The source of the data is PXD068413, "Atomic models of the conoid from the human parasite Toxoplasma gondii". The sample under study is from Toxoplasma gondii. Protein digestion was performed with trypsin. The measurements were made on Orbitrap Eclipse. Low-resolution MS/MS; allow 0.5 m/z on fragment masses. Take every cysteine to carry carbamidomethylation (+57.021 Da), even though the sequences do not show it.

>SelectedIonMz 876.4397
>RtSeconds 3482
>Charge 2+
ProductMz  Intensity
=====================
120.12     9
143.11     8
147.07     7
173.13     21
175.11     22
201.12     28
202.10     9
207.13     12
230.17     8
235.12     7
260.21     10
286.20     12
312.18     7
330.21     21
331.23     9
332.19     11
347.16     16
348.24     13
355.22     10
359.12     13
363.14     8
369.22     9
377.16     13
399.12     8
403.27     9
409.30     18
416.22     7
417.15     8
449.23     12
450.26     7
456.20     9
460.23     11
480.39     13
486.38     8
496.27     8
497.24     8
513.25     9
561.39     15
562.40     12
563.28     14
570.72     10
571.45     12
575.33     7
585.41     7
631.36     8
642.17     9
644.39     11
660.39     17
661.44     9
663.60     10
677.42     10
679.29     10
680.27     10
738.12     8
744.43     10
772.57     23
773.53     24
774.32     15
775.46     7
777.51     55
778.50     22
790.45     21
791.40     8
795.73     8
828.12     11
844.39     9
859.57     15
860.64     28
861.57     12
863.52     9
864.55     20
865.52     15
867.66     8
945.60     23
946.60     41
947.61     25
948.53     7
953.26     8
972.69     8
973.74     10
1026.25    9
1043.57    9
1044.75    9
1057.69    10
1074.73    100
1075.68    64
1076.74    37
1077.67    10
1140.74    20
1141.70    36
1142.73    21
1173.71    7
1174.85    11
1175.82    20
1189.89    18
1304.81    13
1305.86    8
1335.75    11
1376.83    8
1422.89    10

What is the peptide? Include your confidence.
AASFADDPLSPSLAPHR
Confidence in the match: very high

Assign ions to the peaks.
y1+ = 175.11; y2+ = 312.18; y3+ = 409.30; y4+ = 480.39; y7+ = 777.51; y8+ = 864.55; y10+ = 1074.73; y12+ = 1304.81; b2+ = 143.11; b3+ = 230.17; b4+ = 377.16; b6+ = 563.28; y5-H2O+ = 575.33; y10-NH3+ = 1057.69; b7-H2O+ = 660.39; b12-H2O+ = 1141.70; p-H2O++ = 867.66; immonium F = 120.12; b7-H2O+ isotope = 661.44; y7+ isotope = 778.50; y10+ isotope = 1075.68; b12-H2O+ isotope = 1142.73; y12+ isotope = 1305.86